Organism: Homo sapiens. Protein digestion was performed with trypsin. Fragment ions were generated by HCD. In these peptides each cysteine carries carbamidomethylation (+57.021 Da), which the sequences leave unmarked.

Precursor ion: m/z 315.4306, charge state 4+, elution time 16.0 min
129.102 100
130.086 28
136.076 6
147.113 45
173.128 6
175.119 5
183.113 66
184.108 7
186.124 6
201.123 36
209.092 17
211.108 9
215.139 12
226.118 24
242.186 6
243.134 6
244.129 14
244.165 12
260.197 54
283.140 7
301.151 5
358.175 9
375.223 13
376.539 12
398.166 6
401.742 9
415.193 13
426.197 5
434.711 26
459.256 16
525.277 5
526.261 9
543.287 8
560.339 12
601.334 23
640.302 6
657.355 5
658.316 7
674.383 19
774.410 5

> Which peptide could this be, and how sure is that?
IEVDKNGKDLK (confidence 99%)

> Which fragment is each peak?
129.102 y1-H2O | 130.086 y1-NH3 | 147.113 y1 | 215.139 a2 | 242.186 y2-H2O | 243.134 b2 | 260.197 y2 | 301.151 internal GKD | 358.175 internal DKN | 375.223 y3 | 401.742 y7++ | 415.193 internal DKNG | 459.256 y8++ | 560.339 y5 | 657.355 y6-NH3 | 674.383 y6

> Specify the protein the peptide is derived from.
Versican core protein (VCAN, P13611), residues 69 to 79.